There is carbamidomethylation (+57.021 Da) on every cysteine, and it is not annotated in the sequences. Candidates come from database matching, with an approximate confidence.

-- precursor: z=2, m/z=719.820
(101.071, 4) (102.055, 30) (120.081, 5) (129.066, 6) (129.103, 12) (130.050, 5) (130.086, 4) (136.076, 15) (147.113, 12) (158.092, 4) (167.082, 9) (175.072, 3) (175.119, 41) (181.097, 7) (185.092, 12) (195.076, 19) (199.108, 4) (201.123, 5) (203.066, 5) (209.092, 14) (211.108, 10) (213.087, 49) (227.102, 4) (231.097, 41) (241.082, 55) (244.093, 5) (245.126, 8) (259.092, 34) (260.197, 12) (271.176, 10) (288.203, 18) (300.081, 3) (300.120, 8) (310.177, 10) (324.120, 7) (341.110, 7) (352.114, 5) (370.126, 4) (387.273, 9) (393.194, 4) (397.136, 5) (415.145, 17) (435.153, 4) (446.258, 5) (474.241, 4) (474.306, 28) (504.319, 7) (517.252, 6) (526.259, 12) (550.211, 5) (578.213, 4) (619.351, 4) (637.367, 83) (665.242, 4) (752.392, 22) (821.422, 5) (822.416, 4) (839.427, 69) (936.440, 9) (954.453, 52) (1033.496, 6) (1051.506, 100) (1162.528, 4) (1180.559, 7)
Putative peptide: EEEPDSDYSVIR (99%)
Elemental formula: C60H91N15O26
Theoretical neutral mass: 1437.6260 Da
Bonds covered: 10 of 11
Measured neutral mass: 1437.625 Da
Order not fixed by the main ion series: none
Marked peaks: y9 1051.506, y5 637.367, y7 839.427, b2-H2O 241.082, y8 954.453, PD internal 213.087, a2 231.097, y1 175.119, b2 259.092, a1 102.055, y4 474.306, y6 752.392, y2 288.203, PDSD internal 415.145, immonium Y 136.076, EP-H2O internal 209.092, PD-CO internal 185.092, y9(2+) 526.259, y2-NH3 271.176, y8-H2O 936.440, y3 387.273, PDS internal 300.120, y10 1180.559, y9-H2O 1033.496, y9-H2O(2+) 517.252, DS internal 203.066, y7-H2O 821.422, y1-NH3 158.092, EP internal 227.102, b3-H2O 370.126, PDSDY internal 578.213, y5-H2O 619.351, PDSDYS internal 665.242, y10-H2O 1162.528, EP-CO internal 199.108, DS-CO internal 175.072

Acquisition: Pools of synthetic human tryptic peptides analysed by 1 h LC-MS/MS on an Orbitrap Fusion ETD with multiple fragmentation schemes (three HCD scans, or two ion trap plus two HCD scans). Conditions of this sample: run type: standard. Fragmentation mode: HCD. These are synthetic peptides, not a digest.